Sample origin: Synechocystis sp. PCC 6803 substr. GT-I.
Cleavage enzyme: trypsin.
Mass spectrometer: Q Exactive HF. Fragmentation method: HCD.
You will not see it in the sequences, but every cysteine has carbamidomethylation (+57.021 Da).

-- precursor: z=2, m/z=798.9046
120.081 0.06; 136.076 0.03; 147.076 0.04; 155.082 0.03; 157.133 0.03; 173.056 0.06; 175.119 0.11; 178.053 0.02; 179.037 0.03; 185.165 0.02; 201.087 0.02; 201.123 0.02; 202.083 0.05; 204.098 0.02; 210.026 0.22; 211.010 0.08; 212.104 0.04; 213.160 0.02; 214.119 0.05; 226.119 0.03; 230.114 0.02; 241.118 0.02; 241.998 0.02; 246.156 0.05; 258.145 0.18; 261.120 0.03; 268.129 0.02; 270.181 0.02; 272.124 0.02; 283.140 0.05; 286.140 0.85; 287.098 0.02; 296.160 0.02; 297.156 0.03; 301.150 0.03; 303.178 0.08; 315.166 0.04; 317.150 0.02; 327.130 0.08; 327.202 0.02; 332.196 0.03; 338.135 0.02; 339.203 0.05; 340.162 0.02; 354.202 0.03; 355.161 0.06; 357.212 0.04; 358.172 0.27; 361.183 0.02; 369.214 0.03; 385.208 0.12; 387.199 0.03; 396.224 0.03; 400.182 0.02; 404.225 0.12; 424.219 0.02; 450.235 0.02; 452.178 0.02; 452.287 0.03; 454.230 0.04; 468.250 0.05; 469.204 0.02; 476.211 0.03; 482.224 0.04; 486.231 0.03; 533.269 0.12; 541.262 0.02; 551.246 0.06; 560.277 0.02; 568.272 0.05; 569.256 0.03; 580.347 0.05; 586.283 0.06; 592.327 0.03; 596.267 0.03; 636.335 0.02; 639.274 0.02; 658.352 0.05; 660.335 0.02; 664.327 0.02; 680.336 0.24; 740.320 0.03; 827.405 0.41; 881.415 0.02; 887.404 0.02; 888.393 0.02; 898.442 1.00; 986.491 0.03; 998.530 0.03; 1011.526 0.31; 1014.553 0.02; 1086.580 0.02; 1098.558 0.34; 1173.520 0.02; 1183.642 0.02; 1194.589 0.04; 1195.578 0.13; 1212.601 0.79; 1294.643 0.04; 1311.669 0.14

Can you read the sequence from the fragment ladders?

The precursor appears at m/z 798.9046 with charge 2+; its neutral mass is 1595.795 Da.

y ladder as read from the C-terminus, with water plus a proton (19.018) as the base:
y1 175.119: +156.101 = R
y2 303.178: +128.059 = Q
y3 404.225: +101.047 = T
y4 533.269: +129.044 = E
y5 680.336: +147.067 = F
y6 827.405: +147.069 = F
y7 898.442: +71.037 = A
y8 1011.526: +113.084 = L/I
y9 1098.558: +87.032 = S
y10 1212.601: +114.043 = N
y11 1311.669: +99.068 = V
Intact peptide (MH+) less the final y ion: 285.13 = possibly E + R, or V + W (order not shown)

We read the b series from the N-terminus, starting from a proton (1.007):
b2 173.056: +172.049 = possibly D + G (order not shown)
b3 286.140: +113.084 = L/I
b4 385.208: +99.068 = V
b6 586.283: +201.075 = possibly N + S (order not shown)
b ion 1294.643: +708.360 = residues not identified by this step
From the final b ion to the full peptide (MH+, water subtracted): 284.15 = possibly Q + R (order not shown)

What the steps support is [gap 172.049]LVNSLAFFETQR; they leave the rest open. Read L as L or I.

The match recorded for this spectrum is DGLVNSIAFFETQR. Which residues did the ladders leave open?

Gap 172.049 -> DG (172.048)
Peptide mass: 1595.794 Da (calculated).

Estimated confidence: 99%
Annotated peaks:
120.081 Imm-F
173.056 b2
175.119 y1
185.165 internal LV-CO
201.123 internal SI
202.083 internal NS
212.104 internal TQ-H2O
213.160 internal LV
214.119 internal VN
230.114 internal TQ
258.145 a3
268.129 b3-H2O
270.181 internal GLV
283.140 internal VNS-H2O
286.140 b3
297.156 internal NSI-H2O
301.150 internal VNS
303.178 y2
315.166 internal NSI
327.202 internal LVN
332.196 internal IAF
357.212 a4
385.208 b4
387.199 y3-NH3
404.225 y3
482.224 b5-NH3
533.269 y4
568.272 b6-H2O
569.256 b6-NH3
586.283 b6
680.336 y5
827.405 y6
881.415 y7-NH3
898.442 y7
1011.526 y8
1098.558 y9
1194.589 y10-H2O
1195.578 y10-NH3
1212.601 y10
1294.643 b12
1311.669 y11